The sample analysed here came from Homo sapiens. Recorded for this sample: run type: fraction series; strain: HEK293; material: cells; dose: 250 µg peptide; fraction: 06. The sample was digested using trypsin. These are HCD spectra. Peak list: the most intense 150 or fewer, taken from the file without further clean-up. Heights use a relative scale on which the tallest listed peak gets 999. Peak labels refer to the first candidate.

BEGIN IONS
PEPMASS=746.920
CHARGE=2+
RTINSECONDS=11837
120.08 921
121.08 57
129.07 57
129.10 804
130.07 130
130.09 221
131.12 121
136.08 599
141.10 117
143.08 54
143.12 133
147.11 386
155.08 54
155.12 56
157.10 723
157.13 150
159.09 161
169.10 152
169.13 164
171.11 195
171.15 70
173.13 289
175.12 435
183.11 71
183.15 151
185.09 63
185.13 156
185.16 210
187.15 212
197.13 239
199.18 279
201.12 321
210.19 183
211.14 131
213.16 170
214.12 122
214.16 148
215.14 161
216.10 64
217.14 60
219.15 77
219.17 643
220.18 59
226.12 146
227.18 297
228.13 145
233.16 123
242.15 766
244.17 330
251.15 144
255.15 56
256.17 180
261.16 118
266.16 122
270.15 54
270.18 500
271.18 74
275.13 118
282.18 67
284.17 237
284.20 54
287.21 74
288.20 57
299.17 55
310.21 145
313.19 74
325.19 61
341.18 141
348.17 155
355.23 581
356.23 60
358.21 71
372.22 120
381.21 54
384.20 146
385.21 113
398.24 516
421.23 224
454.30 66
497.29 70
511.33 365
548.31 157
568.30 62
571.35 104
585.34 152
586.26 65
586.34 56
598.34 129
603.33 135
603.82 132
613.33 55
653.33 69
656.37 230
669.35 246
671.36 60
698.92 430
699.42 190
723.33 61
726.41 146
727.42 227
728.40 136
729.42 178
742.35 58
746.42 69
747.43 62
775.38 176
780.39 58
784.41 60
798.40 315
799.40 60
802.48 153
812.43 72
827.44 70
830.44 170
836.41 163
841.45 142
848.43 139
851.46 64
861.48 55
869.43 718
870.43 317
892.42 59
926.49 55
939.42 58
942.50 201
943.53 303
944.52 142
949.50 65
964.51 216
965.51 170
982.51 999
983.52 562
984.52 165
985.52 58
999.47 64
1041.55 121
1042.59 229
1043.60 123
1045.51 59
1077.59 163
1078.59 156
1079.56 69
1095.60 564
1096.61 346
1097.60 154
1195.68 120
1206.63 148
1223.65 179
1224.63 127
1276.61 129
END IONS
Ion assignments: 120.08 is imm(F), 121.08 is imm(F) iso1, 129.10 is a1, 130.09 is y1-17, 147.11 is y1, 157.10 is b1, 266.16 is y2-18, 270.18 is b2, 271.18 is b2 iso1, 284.17 is y2, 355.23 is internal-LQL, 381.21 is b3-17, 398.24 is b3, 421.23 is y3, 511.33 is b4, 548.31 is y9(2+), 568.30 is y4, 603.33 is y10-18(2+), 603.82 is y10-18(2+) iso1, 669.35 is y5, 780.39 is y6-18, 798.40 is y6, 799.40 is y6 iso1, 869.43 is y7, 870.43 is y7 iso1, 964.51 is y8-18, 965.51 is y8-18 iso1, 982.51 is y8, 983.52 is y8 iso1, 984.52 is y8 iso2, 985.52 is y8 iso3, 1077.59 is y9-18, 1078.59 is y9-18 iso1, 1095.60 is y9, 1096.61 is y9 iso1, 1206.63 is y10-17, 1223.65 is y10
Best match: (+43.01)-ILQLLAETFHHK 0.99
Monoisotopic mass: 1491.8198 Da
Taxon: Homo sapiens
Observed mass: 1491.825 Da